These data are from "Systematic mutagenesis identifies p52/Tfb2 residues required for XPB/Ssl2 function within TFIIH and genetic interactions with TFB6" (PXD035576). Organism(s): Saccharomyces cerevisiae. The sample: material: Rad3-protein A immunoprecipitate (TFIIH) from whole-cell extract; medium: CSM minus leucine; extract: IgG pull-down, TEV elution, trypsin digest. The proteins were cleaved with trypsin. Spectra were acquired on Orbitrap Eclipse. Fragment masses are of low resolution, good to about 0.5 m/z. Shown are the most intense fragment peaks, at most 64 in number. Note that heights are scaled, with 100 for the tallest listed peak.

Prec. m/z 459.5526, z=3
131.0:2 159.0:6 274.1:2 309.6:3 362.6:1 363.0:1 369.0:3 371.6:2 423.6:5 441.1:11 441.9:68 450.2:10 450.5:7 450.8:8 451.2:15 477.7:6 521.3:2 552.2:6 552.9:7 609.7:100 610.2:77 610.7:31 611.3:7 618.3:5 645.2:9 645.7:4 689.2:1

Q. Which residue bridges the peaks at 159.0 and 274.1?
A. Measured gap 115.1 versus residue mass 115.0: a match to aspartate (D).

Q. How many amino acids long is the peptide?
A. A total of 12 residues.

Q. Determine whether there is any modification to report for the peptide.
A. Nope.

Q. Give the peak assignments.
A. b2+ 159.0 | b3+ 274.1 | y5++ 309.6 | b9++ 477.7 | y9++ 552.2 | y10++ 609.7 | y5+ 618.3 | y11++ 645.2

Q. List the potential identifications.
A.
#1 SADENNKPPNYK (confidence 0.99)

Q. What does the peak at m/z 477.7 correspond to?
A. At m/z 477.7 the ion is b9++, which denotes the first 9 residues (SADENNKPP), charge 2+.

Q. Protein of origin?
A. Cyclin CCL1 (CCL1, P37366), residues 30 to 41.